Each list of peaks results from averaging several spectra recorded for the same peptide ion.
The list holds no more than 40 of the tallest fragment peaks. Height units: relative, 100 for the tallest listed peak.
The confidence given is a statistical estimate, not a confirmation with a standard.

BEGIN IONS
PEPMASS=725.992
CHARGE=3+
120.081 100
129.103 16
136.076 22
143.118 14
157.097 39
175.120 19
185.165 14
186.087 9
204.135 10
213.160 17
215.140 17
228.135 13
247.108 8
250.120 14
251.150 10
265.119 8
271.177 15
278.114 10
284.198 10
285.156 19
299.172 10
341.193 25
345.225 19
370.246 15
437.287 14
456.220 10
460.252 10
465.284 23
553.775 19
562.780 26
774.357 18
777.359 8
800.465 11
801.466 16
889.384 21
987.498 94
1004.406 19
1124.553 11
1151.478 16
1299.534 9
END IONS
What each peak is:
* 204.135 = y2
* 341.193 = y3
* 456.220 = y4
* 774.357 = y7
* 889.384 = y8
* 1004.406 = y9
* 1151.478 = y10
* 157.097 = b2
* 228.135 = b3
* 285.156 = b4
* 129.103 = a2
* 186.087 = internal GAG
* 247.108 = internal YT-18
* 265.119 = internal YT
* 299.172 = internal GAGI
* 120.081 = imm. F
* 136.076 = imm. Y
Candidates:
1) VGAGIN(+0.98)YTTFFDN(+0.98)GFNDHGK (98%)
Mods: deamidation on N6 and deamidation on N13 | Share of listed intensity explained: 47% | Backbone bonds with an ion: 10 of 19 | Protein: Outer membrane protein W (ompW, P0A915) | Location: 121-140 | Organism: Escherichia coli

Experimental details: Organism of origin: Escherichia coli. Fragmentation type: HCD.